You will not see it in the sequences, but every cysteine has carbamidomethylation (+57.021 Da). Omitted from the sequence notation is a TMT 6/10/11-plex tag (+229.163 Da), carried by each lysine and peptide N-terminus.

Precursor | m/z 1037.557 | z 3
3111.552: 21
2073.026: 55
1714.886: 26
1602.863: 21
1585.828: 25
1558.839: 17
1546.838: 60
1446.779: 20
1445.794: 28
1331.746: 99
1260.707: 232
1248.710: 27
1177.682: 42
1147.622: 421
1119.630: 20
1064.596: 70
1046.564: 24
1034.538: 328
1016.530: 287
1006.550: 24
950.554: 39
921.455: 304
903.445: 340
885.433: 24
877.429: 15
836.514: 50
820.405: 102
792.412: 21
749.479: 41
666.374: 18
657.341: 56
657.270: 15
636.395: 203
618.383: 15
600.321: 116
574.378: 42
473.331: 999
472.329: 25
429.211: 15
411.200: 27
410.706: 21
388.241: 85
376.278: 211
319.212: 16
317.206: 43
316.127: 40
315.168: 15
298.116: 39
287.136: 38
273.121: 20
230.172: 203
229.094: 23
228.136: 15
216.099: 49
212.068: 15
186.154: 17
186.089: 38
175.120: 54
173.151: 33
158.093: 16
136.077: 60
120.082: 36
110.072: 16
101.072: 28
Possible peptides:
  SAPDGYTLLLANTGQMAINNSLYPK, probability 99%
Modifications: only the fixed ones; Chemical formula: C133[13C]8H226N32[15N]2O42S; Bonds covered: 21 of 24; Source protein: Probable extra-cytoplasmic solute receptor (H16_B0766, Q0K361); Location: 94-118; Species: Cupriavidus necator; Neutral mass: 3109.649 Da; Stretches of unproven order: P3-D4, G14-M16
What each peak is:
- 473.331: y2
- 1147.622: b9
- 903.445: b7-H2O
- 1034.538: b8
- 921.455: b7
- 1016.530: b8-H2O
- 1260.707: b10
- 376.278: y1
- 636.395: y3
- 230.172: tag ion
- 600.321: b4
- 820.405: b6
- 1331.746: b11
- 388.241: b2
- 1064.596: y7
- 136.077: imm(Y)
- 1546.838: b13
- 657.341: b5
- 836.514: y5
- 216.099: internal-NT
- 317.206: b1
- 1177.682: y8
- 749.479: y4
- 316.127: internal-NNS
- 298.116: internal-NNS-H2O
- 950.554: y6
- 287.136: internal-ANT
- 186.089: internal-AN
- 1445.794: b12
- 101.072: imm(Q)
- 1248.710: y9
- 1714.886: b15-NH3
- 1006.550: a8
- 229.094: internal-NN
- 792.412: a6
- 1119.630: a9
- 273.121: internal-NTG
- 158.093: internal-AN-CO
- 315.168: internal-NSL
- 618.383: y3-H2O
- 429.211: internal-INNS
- 228.136: internal-IN

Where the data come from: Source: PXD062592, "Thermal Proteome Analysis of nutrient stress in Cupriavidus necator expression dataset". Material from Cupriavidus necator H16 was analysed. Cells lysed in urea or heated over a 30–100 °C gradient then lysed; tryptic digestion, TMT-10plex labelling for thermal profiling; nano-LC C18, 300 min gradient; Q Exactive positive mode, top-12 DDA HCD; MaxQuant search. The sample: strain: H16; material: cells. Protein cleavage by trypsin. The instrument was Q Exactive. These are deconvoluted peaks, so an ion of higher charge, the precursor included, can appear at its 1+ m/z.